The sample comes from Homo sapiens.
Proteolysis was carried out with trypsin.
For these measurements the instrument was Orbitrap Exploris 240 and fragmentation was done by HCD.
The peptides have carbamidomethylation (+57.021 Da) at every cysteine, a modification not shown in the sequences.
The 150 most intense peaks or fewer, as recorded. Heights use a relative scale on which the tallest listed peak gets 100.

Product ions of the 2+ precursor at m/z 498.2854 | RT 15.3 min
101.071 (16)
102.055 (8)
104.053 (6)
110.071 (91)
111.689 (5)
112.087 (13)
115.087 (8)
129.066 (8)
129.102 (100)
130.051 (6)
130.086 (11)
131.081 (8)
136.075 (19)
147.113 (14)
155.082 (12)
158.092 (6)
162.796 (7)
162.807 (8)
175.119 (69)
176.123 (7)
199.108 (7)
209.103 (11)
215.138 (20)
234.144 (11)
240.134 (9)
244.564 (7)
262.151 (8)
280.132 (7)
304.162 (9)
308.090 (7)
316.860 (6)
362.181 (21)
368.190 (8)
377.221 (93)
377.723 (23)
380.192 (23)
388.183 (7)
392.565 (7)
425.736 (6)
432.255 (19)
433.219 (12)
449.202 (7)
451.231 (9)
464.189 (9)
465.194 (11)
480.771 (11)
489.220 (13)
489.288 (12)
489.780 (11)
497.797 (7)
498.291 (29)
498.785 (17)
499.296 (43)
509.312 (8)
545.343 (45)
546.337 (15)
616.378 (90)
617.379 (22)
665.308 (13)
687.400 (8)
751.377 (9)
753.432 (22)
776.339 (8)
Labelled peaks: 175.119 -> y1 +R; 304.162 -> y2 +E; 432.255 -> y3 +K; 545.343 -> y4 +I; 616.378 -> y5 +A; 753.432 -> y6 +H; 377.221 -> y6 2+; 380.192 -> b3 +ELH; 451.231 -> b4 +A; 158.092 -> y1-NH3; 362.181 -> b3-H2O; 433.219 -> b4-H2O; 102.055 -> a1; 215.138 -> a2; 489.288 -> p-H2O 2+; 489.780 -> p-NH3 2+; 209.103 -> int HA; 110.071 -> imm(H); 112.087 -> imm(R-NH3); 176.123 -> y1 iso1; 377.723 -> y6 2+ iso1; 617.379 -> y5 iso1
Suggested sequence: ELHAIKER (99%)
Molecular formula: C43H74N14O13
Intensity explained: 55%
Bond coverage: 6 of 7
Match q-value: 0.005
Taxon: Homo sapiens
Order not shown by the fragments: E1-L2